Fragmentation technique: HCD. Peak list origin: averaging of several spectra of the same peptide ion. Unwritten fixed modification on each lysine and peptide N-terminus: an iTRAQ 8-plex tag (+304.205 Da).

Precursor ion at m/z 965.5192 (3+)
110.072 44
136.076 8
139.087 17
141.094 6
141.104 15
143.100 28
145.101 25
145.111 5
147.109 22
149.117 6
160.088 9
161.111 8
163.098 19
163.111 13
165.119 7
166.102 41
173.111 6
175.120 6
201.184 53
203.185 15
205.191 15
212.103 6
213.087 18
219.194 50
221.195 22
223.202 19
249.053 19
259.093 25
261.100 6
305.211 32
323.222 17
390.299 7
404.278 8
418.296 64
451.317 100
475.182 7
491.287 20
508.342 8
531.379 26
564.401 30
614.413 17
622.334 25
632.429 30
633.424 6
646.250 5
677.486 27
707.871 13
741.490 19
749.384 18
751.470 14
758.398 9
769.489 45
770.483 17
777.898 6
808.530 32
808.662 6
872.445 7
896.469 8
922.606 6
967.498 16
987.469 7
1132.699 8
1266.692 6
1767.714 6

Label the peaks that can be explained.
y1 at 451.32, y2 at 564.40, y3 at 677.49, y4 at 808.53, y8 at 1266.69, b1 at 418.30, b2 at 531.38, b3 at 632.43, b4 at 769.49, b6^2+ at 491.29, b8^2+ at 622.33, b10^2+ at 707.87, b11^2+ at 758.40, b13^2+ at 872.45, b15^2+ at 987.47, b3-H2O at 614.41, b4-H2O at 751.47, b11-H2O^2+ at 749.38, a1 at 390.30, a4 at 741.49, internal PN[+0.9840] at 213.09, internal PN[+0.9840]FN[+0.9840] at 475.18, internal PN[+0.9840]FN[+0.9840]GN at 646.25, immonium H at 110.07, tag ion at 305.21, b3 isotope at 633.42, b4 isotope at 770.48

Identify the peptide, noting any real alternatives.
IITHPN[+0.9840]FN[+0.9840]GNTLDN[+0.9840]DIMLIK (95%)

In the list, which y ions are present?
y1, y2, y3, y4 and y8.